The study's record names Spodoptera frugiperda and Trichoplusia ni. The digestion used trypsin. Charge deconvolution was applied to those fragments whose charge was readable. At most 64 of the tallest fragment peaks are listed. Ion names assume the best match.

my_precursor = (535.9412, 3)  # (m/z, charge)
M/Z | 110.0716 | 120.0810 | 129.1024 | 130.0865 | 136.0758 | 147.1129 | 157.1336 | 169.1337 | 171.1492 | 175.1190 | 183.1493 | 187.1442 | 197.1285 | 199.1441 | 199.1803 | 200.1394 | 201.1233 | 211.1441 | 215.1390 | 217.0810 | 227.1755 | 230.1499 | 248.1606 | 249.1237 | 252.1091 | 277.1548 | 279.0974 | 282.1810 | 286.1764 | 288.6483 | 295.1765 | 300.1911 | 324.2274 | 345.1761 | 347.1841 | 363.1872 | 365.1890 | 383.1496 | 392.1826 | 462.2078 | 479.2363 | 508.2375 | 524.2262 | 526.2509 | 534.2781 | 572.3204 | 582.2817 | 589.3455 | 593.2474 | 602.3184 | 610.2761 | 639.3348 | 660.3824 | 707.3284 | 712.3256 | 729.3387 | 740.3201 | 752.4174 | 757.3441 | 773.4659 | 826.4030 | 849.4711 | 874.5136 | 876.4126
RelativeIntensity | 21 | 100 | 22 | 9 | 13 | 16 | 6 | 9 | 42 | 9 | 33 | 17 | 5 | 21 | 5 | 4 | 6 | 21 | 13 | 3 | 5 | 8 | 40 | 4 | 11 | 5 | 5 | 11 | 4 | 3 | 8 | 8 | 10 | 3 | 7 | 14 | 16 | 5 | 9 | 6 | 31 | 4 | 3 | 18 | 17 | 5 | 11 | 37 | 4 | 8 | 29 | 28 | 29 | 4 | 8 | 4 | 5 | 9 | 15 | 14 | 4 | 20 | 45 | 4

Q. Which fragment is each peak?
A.
- 147.1129: y1
- 248.1606: y2
- 363.1872: y3
- 526.2509: y4
- 639.3348: y5
- 752.4174: y6
- 849.4711: y7
- 365.1890: b3
- 479.2363: b4
- 610.2761: b5
- 757.3441: b6
- 129.1024: y1-H2O
- 130.0865: y1-NH3
- 230.1499: y2-H2O
- 345.1761: y3-H2O
- 508.2375: y4-H2O
- 347.1841: b3-H2O
- 462.2078: b4-NH3
- 593.2474: b5-NH3
- 740.3201: b6-NH3
- 200.1394: a2
- 582.2817: a5
- 183.1493: internal PI-CO
- 199.1803: internal IL-CO
- 211.1441: internal PI
- 217.0810: internal DT
- 227.1755: internal IL
- 252.1091: internal HN
- 277.1548: internal LY
- 279.0974: internal YD
- 324.2274: internal PIL
- 383.1496: internal HNM
- 392.1826: internal LYD
- 602.3184: internal PILYD
- 110.0716: imm(H)
- 120.0810: imm(F)
- 136.0758: imm(Y)

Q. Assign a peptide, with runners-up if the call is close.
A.
1) NIHNMFPILYDTK: very high

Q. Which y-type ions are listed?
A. y1, y2, y3, y4, y5, y6 and y7.

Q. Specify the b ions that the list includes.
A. b3, b4, b5 and b6.